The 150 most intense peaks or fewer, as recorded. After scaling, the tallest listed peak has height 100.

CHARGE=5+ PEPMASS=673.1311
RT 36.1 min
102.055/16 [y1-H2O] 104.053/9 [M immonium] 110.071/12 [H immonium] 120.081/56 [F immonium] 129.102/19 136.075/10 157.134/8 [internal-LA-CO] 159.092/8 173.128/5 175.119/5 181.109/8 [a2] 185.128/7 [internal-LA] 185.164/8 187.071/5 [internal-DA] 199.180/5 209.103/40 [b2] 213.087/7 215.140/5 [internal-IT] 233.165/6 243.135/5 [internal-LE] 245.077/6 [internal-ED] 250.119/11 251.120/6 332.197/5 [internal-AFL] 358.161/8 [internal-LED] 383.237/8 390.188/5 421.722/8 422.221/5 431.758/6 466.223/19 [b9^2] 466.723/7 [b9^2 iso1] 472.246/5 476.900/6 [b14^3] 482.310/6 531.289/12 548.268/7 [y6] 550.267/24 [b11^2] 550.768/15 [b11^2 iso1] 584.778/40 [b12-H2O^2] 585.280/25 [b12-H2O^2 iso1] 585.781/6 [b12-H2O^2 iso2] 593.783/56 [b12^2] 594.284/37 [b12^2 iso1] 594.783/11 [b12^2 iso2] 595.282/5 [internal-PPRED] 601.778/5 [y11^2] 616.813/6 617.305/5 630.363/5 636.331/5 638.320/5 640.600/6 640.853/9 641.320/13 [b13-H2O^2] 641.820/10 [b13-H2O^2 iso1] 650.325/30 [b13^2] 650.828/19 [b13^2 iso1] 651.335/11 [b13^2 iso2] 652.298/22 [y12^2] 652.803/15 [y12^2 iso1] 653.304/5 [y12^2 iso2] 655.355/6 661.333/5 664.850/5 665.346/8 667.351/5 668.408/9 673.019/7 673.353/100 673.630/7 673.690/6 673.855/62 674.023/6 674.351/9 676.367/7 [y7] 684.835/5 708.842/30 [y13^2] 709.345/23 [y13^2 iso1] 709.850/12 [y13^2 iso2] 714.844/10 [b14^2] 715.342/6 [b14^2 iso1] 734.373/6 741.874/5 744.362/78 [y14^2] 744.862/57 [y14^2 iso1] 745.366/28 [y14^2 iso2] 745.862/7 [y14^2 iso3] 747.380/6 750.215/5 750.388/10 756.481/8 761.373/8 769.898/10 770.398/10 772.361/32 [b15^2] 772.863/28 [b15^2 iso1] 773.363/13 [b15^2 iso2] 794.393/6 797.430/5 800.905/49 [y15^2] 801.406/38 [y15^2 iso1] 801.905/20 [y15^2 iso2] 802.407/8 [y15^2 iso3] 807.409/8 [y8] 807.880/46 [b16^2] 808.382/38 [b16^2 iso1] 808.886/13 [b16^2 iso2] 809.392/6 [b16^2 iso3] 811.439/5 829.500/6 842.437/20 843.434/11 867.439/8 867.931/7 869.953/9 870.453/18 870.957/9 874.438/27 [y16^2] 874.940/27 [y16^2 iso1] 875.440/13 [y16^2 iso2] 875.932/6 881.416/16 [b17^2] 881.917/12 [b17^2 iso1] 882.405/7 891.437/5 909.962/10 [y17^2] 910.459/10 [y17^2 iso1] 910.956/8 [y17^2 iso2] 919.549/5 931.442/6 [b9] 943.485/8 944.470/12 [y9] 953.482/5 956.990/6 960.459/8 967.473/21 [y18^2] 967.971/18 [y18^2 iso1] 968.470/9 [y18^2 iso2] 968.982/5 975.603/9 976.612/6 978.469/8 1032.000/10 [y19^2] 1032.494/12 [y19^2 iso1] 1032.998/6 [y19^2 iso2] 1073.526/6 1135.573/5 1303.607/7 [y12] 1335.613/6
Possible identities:
1. HAPPREDGAPASLEDAFLAITEEHMKKGGGET | high
Modified residues: none | Formula: C144H225N41O50S | Error: +4.4 ppm | Cleavages seen: 17 of 31

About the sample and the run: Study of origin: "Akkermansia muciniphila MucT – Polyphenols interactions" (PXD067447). Biological source: Akkermansia muciniphila ATCC BAA-835. Conditions of this sample: strain: MucT (ATCC BAA-835); material: cells; medium: basal medium; treatment: vehicle control; time: 21 h. Peptides were produced with trypsin as the protease. The peptide ions were fragmented by HCD; the mass spectrometer was Orbitrap Exploris 480.